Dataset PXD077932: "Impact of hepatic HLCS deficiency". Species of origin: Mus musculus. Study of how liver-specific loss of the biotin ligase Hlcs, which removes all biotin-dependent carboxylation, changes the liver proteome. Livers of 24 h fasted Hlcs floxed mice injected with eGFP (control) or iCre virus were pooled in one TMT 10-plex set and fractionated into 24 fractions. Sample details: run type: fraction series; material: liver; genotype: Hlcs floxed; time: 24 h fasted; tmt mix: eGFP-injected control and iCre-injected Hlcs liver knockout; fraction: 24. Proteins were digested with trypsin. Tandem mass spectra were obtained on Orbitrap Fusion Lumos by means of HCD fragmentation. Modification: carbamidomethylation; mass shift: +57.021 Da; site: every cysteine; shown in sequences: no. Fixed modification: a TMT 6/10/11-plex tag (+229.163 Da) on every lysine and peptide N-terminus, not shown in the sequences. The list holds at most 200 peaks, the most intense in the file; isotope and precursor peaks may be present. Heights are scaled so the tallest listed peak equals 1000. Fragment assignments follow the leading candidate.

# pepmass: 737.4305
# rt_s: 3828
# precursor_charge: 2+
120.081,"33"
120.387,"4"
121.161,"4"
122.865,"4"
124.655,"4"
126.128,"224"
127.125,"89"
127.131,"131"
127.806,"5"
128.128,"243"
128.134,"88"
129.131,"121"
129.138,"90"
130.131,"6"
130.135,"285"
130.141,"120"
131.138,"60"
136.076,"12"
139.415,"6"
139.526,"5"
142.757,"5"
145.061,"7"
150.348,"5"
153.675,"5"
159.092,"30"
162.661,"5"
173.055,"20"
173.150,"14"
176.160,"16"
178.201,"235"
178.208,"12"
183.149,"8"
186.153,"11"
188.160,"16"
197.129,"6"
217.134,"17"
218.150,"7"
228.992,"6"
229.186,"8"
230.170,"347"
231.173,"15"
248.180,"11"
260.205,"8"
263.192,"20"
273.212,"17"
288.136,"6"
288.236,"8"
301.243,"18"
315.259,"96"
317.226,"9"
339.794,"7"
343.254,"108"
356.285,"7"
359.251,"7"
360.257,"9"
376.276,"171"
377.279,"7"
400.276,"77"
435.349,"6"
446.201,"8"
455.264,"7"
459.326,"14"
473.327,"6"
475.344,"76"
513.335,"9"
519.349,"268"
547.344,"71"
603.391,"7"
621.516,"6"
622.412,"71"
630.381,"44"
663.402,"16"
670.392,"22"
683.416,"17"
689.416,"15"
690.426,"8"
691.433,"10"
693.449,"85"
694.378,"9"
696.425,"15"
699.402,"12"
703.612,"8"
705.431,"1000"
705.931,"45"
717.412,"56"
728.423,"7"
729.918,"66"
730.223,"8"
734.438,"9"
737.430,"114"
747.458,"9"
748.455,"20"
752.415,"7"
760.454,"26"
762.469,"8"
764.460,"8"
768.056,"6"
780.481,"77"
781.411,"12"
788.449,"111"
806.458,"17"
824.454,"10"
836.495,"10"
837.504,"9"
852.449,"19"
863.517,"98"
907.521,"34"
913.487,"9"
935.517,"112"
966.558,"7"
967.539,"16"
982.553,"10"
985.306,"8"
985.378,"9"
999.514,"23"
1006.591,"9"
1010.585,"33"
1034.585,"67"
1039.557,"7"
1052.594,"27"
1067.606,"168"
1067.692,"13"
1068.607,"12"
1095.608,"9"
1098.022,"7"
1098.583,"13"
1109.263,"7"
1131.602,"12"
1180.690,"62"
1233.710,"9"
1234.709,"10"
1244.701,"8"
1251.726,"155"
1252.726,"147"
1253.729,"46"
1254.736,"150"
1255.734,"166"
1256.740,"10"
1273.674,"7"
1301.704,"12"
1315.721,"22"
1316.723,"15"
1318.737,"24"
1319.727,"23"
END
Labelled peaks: 120.081 immonium F, 126.128 tag reporter, 127.125 tag reporter, 127.131 tag reporter, 128.128 tag reporter, 128.134 tag reporter, 129.131 tag reporter, 129.138 tag reporter, 130.131 tag reporter, 130.135 tag reporter, 130.141 tag reporter, 131.138 tag reporter, 230.170 tag ion, 231.173 tag ion isotope, 315.259 a1+, 343.254 b1+, 359.251 y1-NH3+, 376.276 y1+, 377.279 y1+ isotope, 400.276 b2+, 475.344 y2+, 519.349 a3+, 547.344 b3+, 622.412 y3+, 630.381 b4-CH4SO+, 693.449 y4+, 694.378 b4+, 705.431 parent-CH4SO++, 705.931 parent-CH4SO++ isotope, 717.412 b5-CH4SO+, 728.423 parent-H2O++, 737.430 parent++, 762.469 y5-H2O+, 780.481 y5+, 781.411 b5+, 788.449 b6-CH4SO+, 824.454 a6+, 852.449 b6+, 863.517 y6-CH4SO+, 935.517 b7-CH4SO+, 999.514 b7+, 1010.585 y7-CH4SO+, 1034.585 b8-CH4SO+, 1067.606 y8-CH4SO+, 1068.607 y8-CH4SO+ isotope, 1098.583 b8+, 1131.602 y8+
First choice: LGFM[+15.9949]SAFVK
Chance of being right: 0.99
Other contenders: nothing close
Modifications: oxidation on M4
Formula: C64[13C]8H114N12[15N]2O16S
Calculated monoisotopic mass: 1472.8467 Da
Intensity explained: 71%
Protein's organism: Mus musculus
Observed mass: 1472.846 Da
Stretches of unproven order: none